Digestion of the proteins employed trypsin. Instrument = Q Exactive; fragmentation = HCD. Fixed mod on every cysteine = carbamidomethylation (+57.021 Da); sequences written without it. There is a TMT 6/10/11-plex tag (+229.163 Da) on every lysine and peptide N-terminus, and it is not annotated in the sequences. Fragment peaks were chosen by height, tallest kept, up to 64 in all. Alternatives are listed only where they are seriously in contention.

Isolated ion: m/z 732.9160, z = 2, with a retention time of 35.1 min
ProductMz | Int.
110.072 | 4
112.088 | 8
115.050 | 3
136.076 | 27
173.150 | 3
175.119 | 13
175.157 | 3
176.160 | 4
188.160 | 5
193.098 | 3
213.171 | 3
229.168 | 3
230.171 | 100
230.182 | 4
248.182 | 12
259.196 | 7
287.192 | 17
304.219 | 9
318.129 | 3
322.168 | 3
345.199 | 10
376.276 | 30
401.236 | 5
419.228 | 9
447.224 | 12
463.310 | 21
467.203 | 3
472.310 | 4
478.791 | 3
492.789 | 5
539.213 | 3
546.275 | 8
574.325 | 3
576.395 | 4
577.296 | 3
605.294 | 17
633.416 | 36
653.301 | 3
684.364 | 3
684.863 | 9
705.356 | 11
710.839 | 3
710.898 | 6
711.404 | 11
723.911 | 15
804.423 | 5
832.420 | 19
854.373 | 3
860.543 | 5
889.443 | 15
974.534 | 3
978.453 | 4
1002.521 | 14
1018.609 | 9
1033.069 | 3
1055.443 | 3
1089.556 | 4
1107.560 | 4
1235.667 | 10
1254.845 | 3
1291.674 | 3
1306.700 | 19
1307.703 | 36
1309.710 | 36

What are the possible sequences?
GCGTQVGLSK
How sure: 99%

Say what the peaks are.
{"376.276": "y1", "463.310": "y2", "576.395": "y3", "633.416": "y4", "860.543": "y6", "1018.609": "y8", "287.192": "b1", "447.224": "b2", "605.294": "b4", "832.420": "b6", "889.443": "b7", "1002.521": "b8", "1089.556": "b9", "259.196": "a1", "419.228": "a2", "577.296": "a4", "804.423": "a6", "974.534": "a8", "723.911": "parent-H2O++", "230.171": "intact tag"}

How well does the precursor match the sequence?
Theory gives m/z 732.9159; the error is then +0.2 ppm.

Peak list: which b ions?
b1, b2, b4, b6, b7, b8 and b9.

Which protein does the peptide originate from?
E3 ubiquitin-protein ligase RNF114 (RNF114, I3KLI0), residues 92 to 101.

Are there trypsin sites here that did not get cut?
None were missed.